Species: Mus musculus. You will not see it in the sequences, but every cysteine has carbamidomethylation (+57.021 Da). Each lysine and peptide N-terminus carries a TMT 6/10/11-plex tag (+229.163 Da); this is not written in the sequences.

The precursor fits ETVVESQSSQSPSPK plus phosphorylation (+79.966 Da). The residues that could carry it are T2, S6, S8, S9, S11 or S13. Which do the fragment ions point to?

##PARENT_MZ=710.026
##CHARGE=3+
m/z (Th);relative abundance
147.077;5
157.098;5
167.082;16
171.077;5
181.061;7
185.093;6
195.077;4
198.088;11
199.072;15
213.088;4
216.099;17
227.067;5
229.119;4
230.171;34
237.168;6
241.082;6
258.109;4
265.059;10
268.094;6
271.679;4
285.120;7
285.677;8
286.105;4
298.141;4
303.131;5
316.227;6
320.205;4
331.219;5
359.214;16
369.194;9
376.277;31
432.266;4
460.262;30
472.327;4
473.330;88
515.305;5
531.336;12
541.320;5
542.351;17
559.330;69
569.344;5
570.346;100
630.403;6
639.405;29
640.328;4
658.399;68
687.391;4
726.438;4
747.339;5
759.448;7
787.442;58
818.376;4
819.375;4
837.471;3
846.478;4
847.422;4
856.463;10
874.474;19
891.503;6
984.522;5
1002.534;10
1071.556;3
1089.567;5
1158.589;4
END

The observation of y_4^2 at 369.194 and y_3 at 640.328 is consistent with S13 and inconsistent with S11. Agreement with y_4^2 at 369.194 and y_3 at 640.328 is found for S13 but not for S9. y_4^2 at 369.194, y_3 at 640.328 and b_8 at 1089.567: consistent with S13, not with S8. The modification sits at S13, so the peptide is ETVVESQSSQSPS(+79.97)PK.

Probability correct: 0.99
Assigned peaks: y_2 at 473.330; b_3 at 559.330; b_4 at 658.399; b_5 at 787.442; intact tag at 230.171; y_1 at 376.277; b_2 at 460.262; y_4-98 at 639.405; b_6 at 874.474; y_3-98 at 542.351; internal SQ at 216.099; internal SP-18 at 167.082; b_1 at 359.214; a_3 at 531.336; internal SQ-18 at 198.088; b_7 at 1002.534; b_6-18 at 856.463; internal PS(+79.97) at 265.059; y_4^2 at 369.194; internal SQS-18 at 285.120; a_5 at 759.448; a_4 at 630.403; internal SP at 185.093; y_2^2 at 237.168; b_7-18 at 984.522; internal SQS at 303.131; b_8 at 1089.567; a_1 at 331.219; b_3-18 at 541.320; internal SP-28 at 157.098; internal VE at 229.119; y_3-98^2 at 271.679; b_9-18 at 1158.589; y_5-98 at 726.438; y_3 at 640.328; a_2 at 432.266; y_4-98^2 at 320.205; a_6 at 846.478; b_8-18 at 1071.556